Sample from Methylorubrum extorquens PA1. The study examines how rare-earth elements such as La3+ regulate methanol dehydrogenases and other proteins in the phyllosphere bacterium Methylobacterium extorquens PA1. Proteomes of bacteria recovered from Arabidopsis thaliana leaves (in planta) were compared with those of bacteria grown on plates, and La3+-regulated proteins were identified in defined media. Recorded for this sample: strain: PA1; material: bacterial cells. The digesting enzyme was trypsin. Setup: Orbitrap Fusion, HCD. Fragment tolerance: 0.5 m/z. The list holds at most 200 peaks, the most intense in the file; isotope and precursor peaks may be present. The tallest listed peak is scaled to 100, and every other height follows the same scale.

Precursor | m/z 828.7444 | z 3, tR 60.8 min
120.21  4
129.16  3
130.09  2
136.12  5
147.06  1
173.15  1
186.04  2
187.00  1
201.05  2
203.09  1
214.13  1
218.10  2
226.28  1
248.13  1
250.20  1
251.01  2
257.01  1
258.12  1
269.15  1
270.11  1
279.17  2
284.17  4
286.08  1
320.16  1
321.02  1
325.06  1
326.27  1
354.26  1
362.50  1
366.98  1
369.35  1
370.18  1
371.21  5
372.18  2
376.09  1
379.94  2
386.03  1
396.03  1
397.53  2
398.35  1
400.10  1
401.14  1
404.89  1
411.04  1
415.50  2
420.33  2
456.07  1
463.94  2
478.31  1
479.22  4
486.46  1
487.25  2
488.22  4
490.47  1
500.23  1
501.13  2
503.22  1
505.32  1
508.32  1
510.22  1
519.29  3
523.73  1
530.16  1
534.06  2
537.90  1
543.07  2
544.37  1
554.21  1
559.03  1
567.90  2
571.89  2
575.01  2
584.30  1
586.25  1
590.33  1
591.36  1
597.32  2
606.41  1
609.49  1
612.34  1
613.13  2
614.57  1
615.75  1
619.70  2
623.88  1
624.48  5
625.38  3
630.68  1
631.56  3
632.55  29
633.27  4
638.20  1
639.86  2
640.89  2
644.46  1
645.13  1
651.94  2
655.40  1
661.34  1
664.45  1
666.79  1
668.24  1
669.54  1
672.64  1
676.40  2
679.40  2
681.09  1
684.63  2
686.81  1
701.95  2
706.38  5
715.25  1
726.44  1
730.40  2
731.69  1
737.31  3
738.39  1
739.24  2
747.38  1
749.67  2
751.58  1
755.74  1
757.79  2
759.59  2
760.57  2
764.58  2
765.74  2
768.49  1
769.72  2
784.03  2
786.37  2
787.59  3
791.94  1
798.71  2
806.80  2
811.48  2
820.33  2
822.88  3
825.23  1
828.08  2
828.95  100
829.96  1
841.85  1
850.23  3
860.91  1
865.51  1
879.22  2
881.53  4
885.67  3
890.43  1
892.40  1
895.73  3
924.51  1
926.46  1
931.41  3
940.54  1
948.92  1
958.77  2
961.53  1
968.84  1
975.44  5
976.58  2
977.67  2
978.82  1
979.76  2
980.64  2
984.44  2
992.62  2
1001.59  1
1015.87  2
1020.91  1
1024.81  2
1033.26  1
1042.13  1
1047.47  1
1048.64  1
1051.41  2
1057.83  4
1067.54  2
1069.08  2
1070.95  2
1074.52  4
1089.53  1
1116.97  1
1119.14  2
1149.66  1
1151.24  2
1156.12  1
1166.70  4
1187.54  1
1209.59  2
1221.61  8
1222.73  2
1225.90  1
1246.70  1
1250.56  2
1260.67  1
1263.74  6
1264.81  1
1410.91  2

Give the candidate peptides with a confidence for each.
RVDPC(cam)MSEVFPWDKIPAAHTK [almost certain]

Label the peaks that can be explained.
  120.21 imm F
  371.21 b3
  372.18 b3 isotope
  488.22 b8++
  624.48 y6
  632.55 y11++
  822.88 parent-H2O+++
  931.41 b15++
  975.44 b8
  976.58 b8 isotope
  980.64 y9
  1057.83 y18++
  1074.52 b9
  1119.14 b19++
  1166.70 y10
  1221.61 b10
  1222.73 b10 isotope
  1263.74 y11
  1264.81 y11 isotope

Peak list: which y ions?
y6, y9, y10, y11 and y18.

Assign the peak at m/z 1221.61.
Ion b10 is the peak at m/z 1221.61: the first 10 residues (RVDPCMSEVF), charge 1+.

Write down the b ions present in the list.
b3, b8, b9, b10, b15 and b19.

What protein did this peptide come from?
Alcohol dehydrogenase (adhA, Q49134), residues 375 to 395.